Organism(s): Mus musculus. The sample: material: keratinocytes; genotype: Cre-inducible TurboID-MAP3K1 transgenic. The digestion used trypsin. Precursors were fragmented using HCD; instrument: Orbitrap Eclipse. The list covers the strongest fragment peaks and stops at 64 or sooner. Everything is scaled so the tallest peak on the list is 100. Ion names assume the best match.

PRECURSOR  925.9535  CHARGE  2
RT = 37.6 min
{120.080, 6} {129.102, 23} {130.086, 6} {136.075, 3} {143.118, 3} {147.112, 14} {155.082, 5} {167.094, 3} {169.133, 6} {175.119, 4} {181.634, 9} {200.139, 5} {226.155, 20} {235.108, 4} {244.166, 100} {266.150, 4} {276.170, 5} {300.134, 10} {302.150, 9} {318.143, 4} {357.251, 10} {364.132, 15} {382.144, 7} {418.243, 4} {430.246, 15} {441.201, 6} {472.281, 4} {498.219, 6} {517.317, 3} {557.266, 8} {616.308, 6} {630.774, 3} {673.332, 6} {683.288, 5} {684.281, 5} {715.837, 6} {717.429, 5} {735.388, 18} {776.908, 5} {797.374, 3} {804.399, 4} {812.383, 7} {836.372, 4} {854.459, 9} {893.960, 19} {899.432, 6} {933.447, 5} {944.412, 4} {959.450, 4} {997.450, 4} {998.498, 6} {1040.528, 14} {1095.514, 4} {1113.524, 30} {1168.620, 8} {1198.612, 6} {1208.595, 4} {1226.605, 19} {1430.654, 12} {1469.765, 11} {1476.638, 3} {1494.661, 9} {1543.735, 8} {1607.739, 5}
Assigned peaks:
147.112 y1 +K
244.166 y2 +P
357.251 y3 +I
472.281 y4 +D
854.459 y8
1040.528 y10 +GE
1168.620 y11 +K
1469.765 y14 +PGF
735.388 y14^2
235.108 b2 +FS
382.144 b3 +M[+15.9949]
683.288 b6 +PGF
997.450 b9 +KGE
1494.661 b14
1607.739 b15 +I
129.102 y1-H2O
130.086 y1-NH3
226.155 y2-H2O
318.143 b3-CH4SO
364.132 b3-H2O
933.447 b9-CH4SO
1430.654 b14-CH4SO
1476.638 b14-H2O
1543.735 b15-CH4SO
893.960 p-CH4SO^2
155.082 internal PG
276.170 internal FK
302.150 internal PGF
430.246 internal PGFK
441.201 internal PEVD
616.308 internal PGFKGE
120.080 Imm-F
Suggested sequence: FSM[+15.9949]PGFKGEGPEVDIPK
Confidence: secure, 99%
Modified residues: oxidation on M3
Monoisotopic mass: 1849.8920 Da
Precursor mass error: +0.2 ppm
Intensity explained: 66%
Bond coverage: 9 of 16
Observed mass: 1849.892 Da